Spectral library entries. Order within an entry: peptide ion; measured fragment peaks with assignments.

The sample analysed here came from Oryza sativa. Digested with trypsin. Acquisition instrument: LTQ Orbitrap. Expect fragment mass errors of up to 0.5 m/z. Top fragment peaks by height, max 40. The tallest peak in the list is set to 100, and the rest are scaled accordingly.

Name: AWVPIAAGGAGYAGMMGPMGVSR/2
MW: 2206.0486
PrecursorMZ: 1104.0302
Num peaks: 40
538.24 4 y(11)-H2O²⁺
610.27 5 a(6)
646.41 13 y(6)
703.31 20 y(7)
758.35 4
766.35 4 b(8)
785.46 4 y(17)²⁺
834.44 23 y(8)
894.36 8 b(10)
917.13 8 y(20)-H2O²⁺
925.96 100 y(20)²⁺
927.02 5
927.89 5
933.25 4
970.62 5
975.53 22 y(21)²⁺
1016.99 4
1022.51 24 y(10)
1048.57 4
1092.45 4
1093.53 10 y(11)
1148.19 5
1185.20 12
1189.67 4
1242.64 5 b(14)
1256.60 12 y(12)
1292.75 5
1313.61 23 y(13)
1373.48 11 b(15)
1423.36 17
1441.53 13 y(15)
1497.86 5
1498.77 26 y(16)
1504.60 17 b(16)
1561.01 7
1569.64 20 y(17)
1589.50 4
1640.70 12 y(18)
1850.69 13 y(20)
1945.76 8 b(21)
Confidence in the match: very high

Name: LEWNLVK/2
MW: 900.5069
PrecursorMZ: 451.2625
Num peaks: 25
147.13 2
152.23 2
197.21 2
215.19 14 a(2)
243.15 25 b(2)
246.30 1
358.61 1
428.96 1
433.40 2
438.89 6
442.22 5 precursor-H2O²⁺
442.97 3
473.16 3 y(4)
500.95 1
549.67 1
553.32 1
553.97 2
622.77 4
623.52 9
639.26 1
656.36 2
659.35 100 y(5)
738.15 4
755.22 6 b(6)
788.31 10 y(6)
Confidence in the match: very high

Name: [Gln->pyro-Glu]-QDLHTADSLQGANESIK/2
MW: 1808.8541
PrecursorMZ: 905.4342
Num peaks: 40
449.17 19 a(4)
476.69 15
477.34 28 b(4)
560.33 13 b(5)-H2O
578.24 40 b(5)
590.28 18 y(5)
631.11 36 b(6)-H2O
649.17 27 b(6)
718.26 57 y(7)
727.05 40
735.92 21 y(14)²⁺
746.29 28 b(7)-H2O
764.28 69 b(7)
775.08 20
783.26 69
792.45 49 y(15)²⁺
828.83 11
833.17 16 b(8)-H2O
846.21 34 y(8)
851.36 16 b(8)
887.64 80
888.53 20
896.28 40 precursor-H2O²⁺
946.52 29
959.48 23 y(9)
1046.39 100 y(10)
1047.56 12 y(10) isotope
1074.40 12 b(10)-H2O
1092.32 61 b(10)
1161.56 71 y(11)
1202.66 11
1220.30 40 b(12)
1232.47 90 y(12)
1316.41 14 b(13)-H2O or y(13)-NH3
1333.59 85 y(13)
1334.54 16
1463.24 27
1532.61 11 b(15)-H2O
1645.61 13 b(16)-H2O
1663.64 17 b(16)
Confidence in the match: very high

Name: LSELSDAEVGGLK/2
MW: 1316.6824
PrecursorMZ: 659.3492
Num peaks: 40
312.07 10 b(3)-H2O
330.03 13 b(3)
374.42 13
425.25 8 b(4)-H2O
426.93 6
443.08 13 b(4)
473.23 18 y(5)
512.19 7 b(5)-H2O
530.23 6 b(5)
559.43 10 y(11)²⁺
601.50 9
602.32 26 y(6)
623.26 12
627.09 8 b(6)-H2O
629.56 17
639.31 7
640.34 5
641.32 15
645.17 19 b(6)
646.61 18
649.68 20
650.31 36 precursor-H2O²⁺
673.35 12 y(7)
680.02 9
697.08 8
698.19 9 b(7)-H2O
715.60 17
788.40 37 y(8)
832.50 6
845.16 8 b(8)
875.35 100 y(9)
926.30 6 b(9)-H2O
944.08 10
988.48 24 y(10)
1001.19 10 b(10)
1099.45 6 y(11)-H2O
1117.10 15
1117.72 6 y(11)
1170.85 7
1171.56 7 b(12)
Confidence in the match: very high